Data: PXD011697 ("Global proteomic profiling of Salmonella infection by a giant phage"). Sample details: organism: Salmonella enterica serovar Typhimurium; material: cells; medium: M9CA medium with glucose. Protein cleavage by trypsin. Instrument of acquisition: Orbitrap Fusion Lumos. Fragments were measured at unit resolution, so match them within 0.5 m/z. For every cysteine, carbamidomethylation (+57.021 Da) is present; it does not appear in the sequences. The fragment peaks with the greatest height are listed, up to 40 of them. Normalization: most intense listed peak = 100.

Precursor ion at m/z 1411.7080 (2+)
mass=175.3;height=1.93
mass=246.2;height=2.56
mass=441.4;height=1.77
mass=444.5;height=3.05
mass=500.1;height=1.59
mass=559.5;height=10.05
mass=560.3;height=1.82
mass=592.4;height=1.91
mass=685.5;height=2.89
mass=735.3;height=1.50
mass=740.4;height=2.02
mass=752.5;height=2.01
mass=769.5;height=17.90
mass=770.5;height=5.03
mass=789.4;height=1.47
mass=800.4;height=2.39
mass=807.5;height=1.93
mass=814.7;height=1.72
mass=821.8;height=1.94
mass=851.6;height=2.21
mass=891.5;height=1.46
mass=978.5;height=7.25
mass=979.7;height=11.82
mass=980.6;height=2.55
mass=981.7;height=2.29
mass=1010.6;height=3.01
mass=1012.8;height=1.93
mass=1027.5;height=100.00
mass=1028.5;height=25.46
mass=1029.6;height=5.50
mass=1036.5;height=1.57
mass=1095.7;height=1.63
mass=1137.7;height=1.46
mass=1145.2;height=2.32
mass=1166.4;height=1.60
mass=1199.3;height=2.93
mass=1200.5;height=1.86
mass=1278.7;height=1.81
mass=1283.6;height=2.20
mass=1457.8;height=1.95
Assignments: nothing assigned
Sequences that fit: not identified
Precursor neutral mass: 2821.401 Da